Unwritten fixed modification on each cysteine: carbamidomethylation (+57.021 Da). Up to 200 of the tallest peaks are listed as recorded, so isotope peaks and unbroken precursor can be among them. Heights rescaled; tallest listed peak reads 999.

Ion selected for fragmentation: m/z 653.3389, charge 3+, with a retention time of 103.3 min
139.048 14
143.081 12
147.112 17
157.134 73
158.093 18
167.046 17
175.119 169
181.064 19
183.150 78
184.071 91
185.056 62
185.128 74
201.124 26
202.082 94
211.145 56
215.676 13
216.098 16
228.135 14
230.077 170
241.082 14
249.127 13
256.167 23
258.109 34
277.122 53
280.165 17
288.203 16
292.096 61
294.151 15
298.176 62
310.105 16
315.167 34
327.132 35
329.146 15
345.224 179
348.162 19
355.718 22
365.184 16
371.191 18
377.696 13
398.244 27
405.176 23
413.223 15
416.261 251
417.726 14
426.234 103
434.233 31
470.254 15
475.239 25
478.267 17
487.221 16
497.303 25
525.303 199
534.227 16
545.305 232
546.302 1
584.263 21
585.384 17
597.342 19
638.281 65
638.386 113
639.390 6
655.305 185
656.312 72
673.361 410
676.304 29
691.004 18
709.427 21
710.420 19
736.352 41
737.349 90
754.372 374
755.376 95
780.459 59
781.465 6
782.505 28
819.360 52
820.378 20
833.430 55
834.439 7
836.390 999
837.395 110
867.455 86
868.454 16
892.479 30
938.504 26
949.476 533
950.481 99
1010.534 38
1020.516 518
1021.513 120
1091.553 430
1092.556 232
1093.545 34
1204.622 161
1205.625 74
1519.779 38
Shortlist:
* NDPLSGAVIAAIM[Dioxidation]QEAGLR [90%]
Monoisotopic mass: 1956.9939 Da
Error: +0.5 ppm
Explained intensity: 86%
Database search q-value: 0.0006
From protein: 26S proteasome regulatory subunit 6B homolog (SMACR_03700, A0A8S9A389)
Protein's organism: Sordaria macrospora
Measured neutral mass: 1956.995 Da
Order not fixed by the main ion series: N1-D2, L4-G6
Assigned peaks:
  143.081 int(AA)
  157.134 int(IA-CO)
  158.093 y1-NH3
  175.119 y1
  183.150 int(PL-CO)
  185.128 int(IA)
  201.124 int(LS)
  202.082 a2
  211.145 int(PL)
  216.098 int(SGA)
  228.135 int(GAV)
  230.077 b2
  249.127 int(IM[Dioxidation]-CO)
  256.167 int(IAA)
  258.109 int(QE)
  277.122 int(IM[Dioxidation])
  280.165 int(PLS-H2O)
  288.203 y2
  292.096 int(M[Dioxidation]Q)
  298.176 int(PLS)
  310.105 b3-NH3
  315.167 int(SGAV)
  327.132 b3
  329.146 int(QEA)
  345.224 y3
  371.191 int(EAGL)
  416.261 y4
  426.234 int(PLSGA)
  475.239 y8(2+)
  525.303 int(PLSGAV)
  545.305 y5
  584.263 b6
  638.281 b7-NH3
  655.305 b7
  656.312 b7 13C
  673.361 y6
  737.349 b8-NH3
  754.372 b8
  755.376 b8 13C
  819.360 y7-NH3
  836.390 y7
  837.395 y7 13C
  867.455 b9
  868.454 b9 13C
  938.504 b10
  949.476 y8
  950.481 y8 13C
  1020.516 y9
  1021.513 y9 13C
  1091.553 y10
  1092.556 y10 13C
  1204.622 y11
  1205.625 y11 13C

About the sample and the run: The sample analysed here came from Sordaria macrospora. Recorded for this sample: strain: R19027 (wild type); genotype: wild type; genome: PRJNA391581; material: mycelium; time: 7 days; medium: BMM liquid medium; method: trypsin digestion, pH 8. The peptides result from digestion with trypsin.